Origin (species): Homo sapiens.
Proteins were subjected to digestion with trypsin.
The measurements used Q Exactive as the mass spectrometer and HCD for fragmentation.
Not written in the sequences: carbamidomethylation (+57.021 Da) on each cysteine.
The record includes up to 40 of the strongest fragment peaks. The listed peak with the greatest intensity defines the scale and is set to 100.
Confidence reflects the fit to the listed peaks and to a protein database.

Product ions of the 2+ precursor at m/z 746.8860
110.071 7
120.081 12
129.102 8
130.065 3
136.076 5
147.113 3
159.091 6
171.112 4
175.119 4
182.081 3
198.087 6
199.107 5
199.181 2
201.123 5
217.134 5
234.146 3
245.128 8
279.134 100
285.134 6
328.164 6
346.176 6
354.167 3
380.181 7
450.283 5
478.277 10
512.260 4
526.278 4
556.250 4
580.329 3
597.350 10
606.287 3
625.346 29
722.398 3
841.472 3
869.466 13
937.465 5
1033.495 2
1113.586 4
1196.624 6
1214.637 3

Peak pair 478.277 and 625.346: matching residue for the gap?
Here the gap is 147.069, a match for phenylalanine (F) with its residue mass of 147.068.

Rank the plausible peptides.
VGAIHFPFPFTPY
ID confidence: 0.99

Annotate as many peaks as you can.
182.081: y1+
279.134: y2+
380.181: y3+
478.277: b5+
625.346: b6+
722.398: b7+
869.466: b8+
1113.586: b10+
1214.637: b11+
606.287: y5-H2O+
1196.624: b11-H2O+
129.102: a2+
450.283: a5+
597.350: a6+
841.472: a8+
171.112: int(TP-CO)
199.107: int(TP)
217.134: int(FP-CO)
245.128: int(FP)
285.134: int(HF)
328.164: int(PFT-H2O)
346.176: int(PFT)
110.071: imm(H)
120.081: imm(F)
136.076: imm(Y)

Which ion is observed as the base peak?
The peak at m/z 279.134 is assigned to y2+, which represents the last 2 residues (PY), charge 1+.

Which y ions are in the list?
y1, y2 and y3.

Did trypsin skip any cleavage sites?
No.

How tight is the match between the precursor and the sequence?
Calculation gives m/z 746.8848, hence an error of +1.6 ppm.